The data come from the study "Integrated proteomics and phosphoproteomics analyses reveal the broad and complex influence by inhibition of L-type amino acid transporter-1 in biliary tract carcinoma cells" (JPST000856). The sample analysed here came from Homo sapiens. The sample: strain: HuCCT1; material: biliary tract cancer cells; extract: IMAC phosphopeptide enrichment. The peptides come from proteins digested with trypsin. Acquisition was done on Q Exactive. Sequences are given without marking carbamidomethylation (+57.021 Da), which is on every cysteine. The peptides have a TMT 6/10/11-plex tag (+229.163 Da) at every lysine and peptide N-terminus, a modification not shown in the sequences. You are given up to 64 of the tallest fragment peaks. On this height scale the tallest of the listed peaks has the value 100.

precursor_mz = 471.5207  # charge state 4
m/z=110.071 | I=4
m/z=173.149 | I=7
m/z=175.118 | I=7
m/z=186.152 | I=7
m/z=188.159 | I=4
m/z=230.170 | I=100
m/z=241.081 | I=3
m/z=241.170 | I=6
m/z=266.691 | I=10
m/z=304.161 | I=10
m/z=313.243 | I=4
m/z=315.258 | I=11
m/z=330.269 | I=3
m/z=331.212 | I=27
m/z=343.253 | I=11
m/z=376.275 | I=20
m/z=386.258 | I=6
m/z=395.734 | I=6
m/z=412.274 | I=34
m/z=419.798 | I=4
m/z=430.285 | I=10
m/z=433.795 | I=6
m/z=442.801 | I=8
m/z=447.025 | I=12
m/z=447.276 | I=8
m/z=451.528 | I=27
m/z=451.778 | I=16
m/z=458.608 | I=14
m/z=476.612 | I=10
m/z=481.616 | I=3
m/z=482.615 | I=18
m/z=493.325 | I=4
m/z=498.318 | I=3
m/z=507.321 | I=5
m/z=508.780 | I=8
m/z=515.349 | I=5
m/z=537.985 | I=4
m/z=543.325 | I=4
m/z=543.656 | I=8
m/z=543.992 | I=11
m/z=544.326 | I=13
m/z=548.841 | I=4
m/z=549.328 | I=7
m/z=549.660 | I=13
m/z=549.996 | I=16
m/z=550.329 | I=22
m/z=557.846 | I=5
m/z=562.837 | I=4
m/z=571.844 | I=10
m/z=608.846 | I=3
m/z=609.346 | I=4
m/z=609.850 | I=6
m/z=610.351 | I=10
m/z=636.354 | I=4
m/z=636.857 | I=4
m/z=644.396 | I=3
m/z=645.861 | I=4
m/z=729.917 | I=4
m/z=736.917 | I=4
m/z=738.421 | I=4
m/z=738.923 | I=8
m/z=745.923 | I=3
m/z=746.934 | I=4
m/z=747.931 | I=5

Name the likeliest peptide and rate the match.
IS[Phospho]PKEEERK
Confidence: firm, 99%
Other possibilities: none

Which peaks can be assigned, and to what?
230.170 = tag ion, 266.691 = y2²⁺, 315.258 = a1, 331.212 = y3²⁺, 343.253 = b1, 376.275 = y1, 395.734 = y4²⁺, 412.274 = b2-H3PO4, 433.795 = b4-H3PO4²⁺, 447.025 = p-H3PO4⁴⁺, 447.276 = p-H3PO4⁴⁺ M+1, 458.608 = y7³⁺, 498.318 = b5-H3PO4²⁺, 515.349 = y2-NH3, 562.837 = b6-H3PO4²⁺, 644.396 = y3-NH3

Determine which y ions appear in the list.
y1, y2, y3, y4 and y7.

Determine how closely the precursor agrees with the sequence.
The computed m/z is 471.5206; the error is therefore +0.2 ppm.